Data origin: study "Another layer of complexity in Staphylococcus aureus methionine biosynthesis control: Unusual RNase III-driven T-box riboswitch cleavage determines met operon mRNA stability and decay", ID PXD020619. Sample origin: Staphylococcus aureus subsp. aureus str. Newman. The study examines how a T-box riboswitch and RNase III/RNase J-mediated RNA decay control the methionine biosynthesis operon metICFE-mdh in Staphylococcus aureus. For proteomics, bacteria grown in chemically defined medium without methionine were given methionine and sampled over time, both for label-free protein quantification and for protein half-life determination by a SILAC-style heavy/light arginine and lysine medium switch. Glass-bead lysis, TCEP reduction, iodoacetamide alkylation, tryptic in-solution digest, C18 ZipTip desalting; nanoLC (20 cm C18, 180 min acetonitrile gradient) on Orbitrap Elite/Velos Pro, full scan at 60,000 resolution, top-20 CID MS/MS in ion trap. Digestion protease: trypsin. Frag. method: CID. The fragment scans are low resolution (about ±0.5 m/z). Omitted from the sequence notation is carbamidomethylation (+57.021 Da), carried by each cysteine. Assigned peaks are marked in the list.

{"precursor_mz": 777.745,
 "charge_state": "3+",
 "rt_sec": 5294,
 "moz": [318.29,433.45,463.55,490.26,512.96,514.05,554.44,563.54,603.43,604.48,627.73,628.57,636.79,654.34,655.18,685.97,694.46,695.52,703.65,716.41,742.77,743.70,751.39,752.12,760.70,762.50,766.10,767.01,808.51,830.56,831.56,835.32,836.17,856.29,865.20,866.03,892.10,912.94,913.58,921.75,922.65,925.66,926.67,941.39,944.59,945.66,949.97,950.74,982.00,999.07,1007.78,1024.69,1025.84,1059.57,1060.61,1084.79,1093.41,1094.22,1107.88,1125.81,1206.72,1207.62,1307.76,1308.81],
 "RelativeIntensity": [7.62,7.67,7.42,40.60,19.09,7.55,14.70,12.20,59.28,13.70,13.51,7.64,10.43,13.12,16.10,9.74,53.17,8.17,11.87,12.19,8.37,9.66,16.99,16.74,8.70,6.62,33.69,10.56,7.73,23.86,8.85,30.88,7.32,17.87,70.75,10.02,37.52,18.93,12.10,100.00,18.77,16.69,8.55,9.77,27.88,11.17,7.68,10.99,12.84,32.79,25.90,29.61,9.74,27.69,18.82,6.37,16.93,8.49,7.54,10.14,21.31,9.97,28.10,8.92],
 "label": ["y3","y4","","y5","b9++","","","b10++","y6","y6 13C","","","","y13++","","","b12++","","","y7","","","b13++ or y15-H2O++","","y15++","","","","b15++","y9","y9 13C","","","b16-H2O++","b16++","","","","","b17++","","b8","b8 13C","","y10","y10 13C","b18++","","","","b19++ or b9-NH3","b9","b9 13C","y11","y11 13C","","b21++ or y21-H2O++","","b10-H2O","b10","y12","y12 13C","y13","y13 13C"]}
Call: KLKPEDTIVTFDNGGIIGDGNK
Estimated confidence: very strong
From protein: DAHP synthetase-chorismate mutase (NWMN_1630, A0A0H3K927); Protein positions: 98-119; Precursor neutral mass: 2330.213 Da